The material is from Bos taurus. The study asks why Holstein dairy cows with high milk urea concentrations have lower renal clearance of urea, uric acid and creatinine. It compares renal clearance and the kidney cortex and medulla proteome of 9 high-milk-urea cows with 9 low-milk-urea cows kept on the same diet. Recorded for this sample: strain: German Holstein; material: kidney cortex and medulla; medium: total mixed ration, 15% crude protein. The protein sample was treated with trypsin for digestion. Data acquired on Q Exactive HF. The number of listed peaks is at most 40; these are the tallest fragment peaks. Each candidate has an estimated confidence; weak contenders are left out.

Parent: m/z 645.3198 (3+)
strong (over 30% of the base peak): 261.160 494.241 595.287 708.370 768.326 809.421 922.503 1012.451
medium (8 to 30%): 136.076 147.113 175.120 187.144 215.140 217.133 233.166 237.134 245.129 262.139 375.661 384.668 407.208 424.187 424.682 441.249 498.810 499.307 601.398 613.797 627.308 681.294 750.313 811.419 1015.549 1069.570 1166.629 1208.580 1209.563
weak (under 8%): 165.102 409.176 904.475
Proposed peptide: VHSENNSPFLTITSMTR, 0.99
Modifications: none | Elemental formula: C82H132N24O28S | Monoisotopic mass: 1932.9364 Da | Mass error: +0.6 ppm | Matched intensity: 81% | Bond coverage: 11 of 16 | Organism: Bos taurus
Fragment ions: 175.120 y1 | 407.208 y3 | 494.241 y4 | 595.287 y5 | 708.370 y6 | 809.421 y7 | 922.503 y8 | 1069.570 y9 | 1166.629 y10 | 237.134 b2 | 681.294 b6 | 768.326 b7 | 384.668 b7^2 | 1012.451 b9 | 613.797 b11^2 | 750.313 b7-18 | 375.661 b7-18^2 | 424.187 b8-18^2 | 424.682 b8-17^2 | 1208.580 b11-18 | 1209.563 b11-17 | 187.144 internal LT-28 | 215.140 internal LT | 217.133 internal PF-28 | 233.166 internal FL-28 | 245.129 internal PF | 261.160 internal FL